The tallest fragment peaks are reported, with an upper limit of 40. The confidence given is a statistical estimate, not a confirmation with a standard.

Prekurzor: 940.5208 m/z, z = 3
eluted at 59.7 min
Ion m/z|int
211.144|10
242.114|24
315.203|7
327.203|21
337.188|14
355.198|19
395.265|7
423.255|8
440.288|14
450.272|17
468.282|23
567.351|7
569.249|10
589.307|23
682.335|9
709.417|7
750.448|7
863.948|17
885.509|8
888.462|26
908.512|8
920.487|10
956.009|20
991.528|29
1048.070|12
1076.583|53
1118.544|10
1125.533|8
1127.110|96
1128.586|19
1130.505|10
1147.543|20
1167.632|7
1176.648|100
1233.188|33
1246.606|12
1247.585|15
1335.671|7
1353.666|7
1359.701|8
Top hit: SGPLLVTGLAALGFAVGPAQVVPDERER
Certainty: fairly confident, 90%
Could also be: nothing close
PTMs: none
Monoisotopic mass: 2818.5341 Da
Precursor mass error: +2.3 ppm
Matched intensity: 73%
Bond coverage: 11 of 27
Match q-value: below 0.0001
From protein: Molybdenum cofactor biosynthesis protein (moaB, Q0RC13)
Location: 14-41
Taxon: Frankia alni
Residues whose order the peaks leave open: S1-P3, G13-D24, E25-R28
Fragment ions: 211.14 PL internal, 242.11 b3, 327.20 a4, 337.19 b4-H2O, 355.20 b4, 440.29 a5, 450.27 b5-H2O, 468.28 b5, 567.35 b6, 589.31 y4, 863.95 y16 2+, 920.49 y17 2+, 956.01 y18 2+, 991.53 y19 2+, 1048.07 y20 2+, 1076.58 y21 2+, 1127.11 y22 2+, 1167.63 y23-H2O 2+, 1176.65 y23 2+, 1233.19 y24 2+, 1335.67 y12-NH3

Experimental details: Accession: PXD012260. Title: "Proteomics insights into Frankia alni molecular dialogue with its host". The sample was obtained from Frankia alni ACN14a. Sample details: strain: ACN14a. Digestion enzyme: trypsin. Mass spectrometer used: Q Exactive.